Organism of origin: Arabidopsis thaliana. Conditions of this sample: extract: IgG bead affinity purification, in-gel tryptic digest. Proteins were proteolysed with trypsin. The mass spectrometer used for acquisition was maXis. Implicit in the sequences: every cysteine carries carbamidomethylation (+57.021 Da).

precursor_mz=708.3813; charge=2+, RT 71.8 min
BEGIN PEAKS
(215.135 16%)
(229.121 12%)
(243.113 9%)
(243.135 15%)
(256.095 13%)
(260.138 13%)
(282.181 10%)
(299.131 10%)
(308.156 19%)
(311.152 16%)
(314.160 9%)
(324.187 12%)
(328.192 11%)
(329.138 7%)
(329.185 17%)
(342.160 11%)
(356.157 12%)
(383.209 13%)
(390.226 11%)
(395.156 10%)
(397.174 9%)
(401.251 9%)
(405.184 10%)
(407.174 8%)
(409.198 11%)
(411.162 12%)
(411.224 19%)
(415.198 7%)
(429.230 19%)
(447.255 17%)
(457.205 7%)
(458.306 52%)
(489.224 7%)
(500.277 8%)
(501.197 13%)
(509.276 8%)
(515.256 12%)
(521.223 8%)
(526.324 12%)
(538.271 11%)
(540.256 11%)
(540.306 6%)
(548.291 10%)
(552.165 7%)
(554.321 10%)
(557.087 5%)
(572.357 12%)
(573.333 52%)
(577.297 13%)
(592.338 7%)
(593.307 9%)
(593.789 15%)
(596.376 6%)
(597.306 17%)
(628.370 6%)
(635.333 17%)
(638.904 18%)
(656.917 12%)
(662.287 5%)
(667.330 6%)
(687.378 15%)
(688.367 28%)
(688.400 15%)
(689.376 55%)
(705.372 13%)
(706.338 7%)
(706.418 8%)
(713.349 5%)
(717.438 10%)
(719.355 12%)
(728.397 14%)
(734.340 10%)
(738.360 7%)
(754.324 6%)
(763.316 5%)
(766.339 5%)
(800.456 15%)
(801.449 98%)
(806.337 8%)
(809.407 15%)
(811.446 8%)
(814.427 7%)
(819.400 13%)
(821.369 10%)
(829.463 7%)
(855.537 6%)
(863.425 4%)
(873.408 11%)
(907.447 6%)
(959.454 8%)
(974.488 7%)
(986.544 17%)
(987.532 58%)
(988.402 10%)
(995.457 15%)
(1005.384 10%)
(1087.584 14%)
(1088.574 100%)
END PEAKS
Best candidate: DVITWLDN[Deamidated]GLIR (confidence 99%)
PTMs: deamidation on N8 | Molecular formula: C64H102N16O20 | Error: +1.7 ppm | Share of listed intensity explained: 34% | Backbone bonds with an ion: 6 of 11 | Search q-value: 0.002 | Observed mass: 1414.748 Da | Order not shown by the fragments: D1-I3, G9-R12
Peak annotations:
- y4, 458.306
- y5, 573.333
- y6, 688.367
- y7, 801.449
- y8, 987.532
- y9, 1088.574
- b3, 328.192
- b4, 429.230
- b6, 728.397
- y10-H2O(2+), 592.338
- b4-H2O, 411.224
- b5-H2O, 597.306
- int. WLD, 415.198